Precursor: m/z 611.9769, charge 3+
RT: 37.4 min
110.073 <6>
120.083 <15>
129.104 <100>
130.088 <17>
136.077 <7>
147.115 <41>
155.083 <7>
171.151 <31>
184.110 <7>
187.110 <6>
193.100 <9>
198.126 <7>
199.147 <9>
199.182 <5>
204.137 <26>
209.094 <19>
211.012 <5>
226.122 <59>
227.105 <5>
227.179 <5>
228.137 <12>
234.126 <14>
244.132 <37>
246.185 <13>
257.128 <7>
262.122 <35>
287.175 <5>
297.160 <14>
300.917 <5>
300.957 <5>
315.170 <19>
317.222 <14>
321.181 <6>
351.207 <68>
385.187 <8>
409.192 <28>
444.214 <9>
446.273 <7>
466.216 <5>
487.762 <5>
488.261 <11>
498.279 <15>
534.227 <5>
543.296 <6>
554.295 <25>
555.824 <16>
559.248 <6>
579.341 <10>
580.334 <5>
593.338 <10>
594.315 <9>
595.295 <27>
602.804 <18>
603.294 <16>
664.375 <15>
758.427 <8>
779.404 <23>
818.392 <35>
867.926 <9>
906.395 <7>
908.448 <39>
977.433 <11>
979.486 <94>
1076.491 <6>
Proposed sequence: VVSALRN(deam)GFGGHAMDSSK
Assignment confidence: tentative, 50%
Other contenders: nothing close
Observed mass: 1832.909 Da
Ion assignments:
| m/z | ion |
|---|---|
| 110.073 | imm. H |
| 120.083 | imm. F |
| 129.104 | y(1)-H2O |
| 130.088 | y(1)-NH3 |
| 147.115 | y(1) |
| 171.151 | a(2) |
| 199.147 | b(2) |
| 321.181 | y(3) |
| 818.392 | y(16)++ |
| 867.926 | y(17)++ |

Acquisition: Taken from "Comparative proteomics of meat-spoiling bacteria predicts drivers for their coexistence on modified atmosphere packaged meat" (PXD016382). The sample: material: bacterial cells; medium: meat simulation medium; time: exponential growth phase. Enzyme used for proteolysis: trypsin. Setup: Q Exactive HF-X, HCD.